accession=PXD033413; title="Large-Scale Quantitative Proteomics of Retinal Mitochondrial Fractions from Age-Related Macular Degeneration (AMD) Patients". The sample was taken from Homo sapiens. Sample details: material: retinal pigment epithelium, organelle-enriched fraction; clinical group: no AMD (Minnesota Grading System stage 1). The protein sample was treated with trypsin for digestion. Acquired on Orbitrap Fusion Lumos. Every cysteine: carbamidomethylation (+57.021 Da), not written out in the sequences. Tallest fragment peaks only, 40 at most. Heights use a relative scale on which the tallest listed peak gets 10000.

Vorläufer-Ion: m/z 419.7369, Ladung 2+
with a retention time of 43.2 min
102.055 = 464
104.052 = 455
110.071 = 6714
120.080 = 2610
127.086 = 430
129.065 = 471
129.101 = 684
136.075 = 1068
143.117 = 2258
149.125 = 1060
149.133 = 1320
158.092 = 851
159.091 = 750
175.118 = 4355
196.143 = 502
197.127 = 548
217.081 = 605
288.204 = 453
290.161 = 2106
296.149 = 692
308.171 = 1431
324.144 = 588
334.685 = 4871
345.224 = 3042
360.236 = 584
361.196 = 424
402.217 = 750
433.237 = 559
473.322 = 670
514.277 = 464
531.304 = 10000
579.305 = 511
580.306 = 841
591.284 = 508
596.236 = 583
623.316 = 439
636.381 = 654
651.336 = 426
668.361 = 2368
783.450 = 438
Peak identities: immonium H = 110.071 | a2 = 143.117 | y1-NH3 = 158.092 | immonium W = 159.091 | y1 = 175.118 | y2 = 288.204 | b3-H2O = 290.161 | int HW-CO = 296.149 | b3 = 308.171 | int HW = 324.144 | y5 2+ = 334.685 | y3 = 345.224 | y4-NH3 = 514.277 | y4 = 531.304 | y5-NH3 = 651.336 | y5 = 668.361
Assignment: GLHWGLR, 0.99
Molecular formula: C39H59N13O8 | Bonds covered: 5 of 6 | Precursor neutral mass: 837.459 Da